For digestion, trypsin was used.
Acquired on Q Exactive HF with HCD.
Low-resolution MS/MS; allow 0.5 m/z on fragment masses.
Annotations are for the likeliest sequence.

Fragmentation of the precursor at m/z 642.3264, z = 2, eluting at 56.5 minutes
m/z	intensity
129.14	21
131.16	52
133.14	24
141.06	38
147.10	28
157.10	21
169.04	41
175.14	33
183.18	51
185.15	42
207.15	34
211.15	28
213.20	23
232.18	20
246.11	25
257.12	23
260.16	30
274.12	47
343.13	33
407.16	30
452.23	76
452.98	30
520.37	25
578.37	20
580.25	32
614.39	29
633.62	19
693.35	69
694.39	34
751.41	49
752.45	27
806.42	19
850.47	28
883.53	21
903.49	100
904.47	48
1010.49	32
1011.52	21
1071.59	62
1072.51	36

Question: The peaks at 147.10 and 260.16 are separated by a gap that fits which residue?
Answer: The difference is 113.06, which corresponds to leucine or isoleucine (L/I), residue mass 113.08.

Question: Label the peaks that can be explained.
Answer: [(147.10, "y1 +K"), (260.16, "y2 +L"), (407.16, "y3 +F"), (520.37, "y4 +L"), (694.39, "y6 +SS"), (751.41, "y7 +G"), (850.47, "y8 +V"), (1010.49, "y9 +C(+57.02)"), (274.12, "b2 +LC(+57.02)"), (129.14, "y1-H2O"), (246.11, "a2"), (633.62, "parent-H2O++"), (752.45, "y7 M+1"), (1011.52, "y9 M+1")]

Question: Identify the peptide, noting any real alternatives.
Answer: LC(+57.02)C(+57.02)VGSSLFLK 0.99

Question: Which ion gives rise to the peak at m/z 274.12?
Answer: m/z 274.12 is assigned as b2, that is, the first 2 residues (LC), charge 1+.

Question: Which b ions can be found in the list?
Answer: b2.